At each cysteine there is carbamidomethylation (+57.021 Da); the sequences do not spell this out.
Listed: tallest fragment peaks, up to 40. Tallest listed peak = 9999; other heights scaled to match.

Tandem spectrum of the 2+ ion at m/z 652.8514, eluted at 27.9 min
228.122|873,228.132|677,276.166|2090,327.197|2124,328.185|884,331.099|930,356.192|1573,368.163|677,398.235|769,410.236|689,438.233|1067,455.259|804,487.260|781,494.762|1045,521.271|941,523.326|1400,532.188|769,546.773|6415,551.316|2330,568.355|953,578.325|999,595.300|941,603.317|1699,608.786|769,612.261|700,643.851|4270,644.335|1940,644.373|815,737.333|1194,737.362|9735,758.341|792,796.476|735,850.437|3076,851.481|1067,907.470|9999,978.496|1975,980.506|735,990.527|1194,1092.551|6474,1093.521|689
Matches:
- VLNAGICSTITR (99%)
Theoretical neutral mass: 1303.6918 Da | Precursor mass error: -2.7 ppm | Explained intensity: 75% | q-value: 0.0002 | Measured neutral mass: 1303.688 Da | Residues whose order the peaks leave open: C7-I10, T11-R12
Matched peaks: 228.13 -> internal LN; 276.17 -> y2+; 327.20 -> b3+; 356.19 -> internal LNAG; 398.24 -> b4+; 438.23 -> b5-NH3+; 455.26 -> b5+; 546.77 -> y10++; 551.32 -> b6-NH3+; 568.36 -> b6+; 603.32 -> y11++; 643.85 -> p-H2O++; 644.34 -> p-NH3++; 737.36 -> y6+; 850.44 -> y7+; 907.47 -> y8+; 978.50 -> y9+; 1092.55 -> y10+

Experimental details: The analysed material came from Caulobacter vibrioides NA1000. The sample: strain: NA1000; medium: PYE. Peptides were generated by digestion with trypsin. Measurements were performed with timsTOF Pro as the instrument.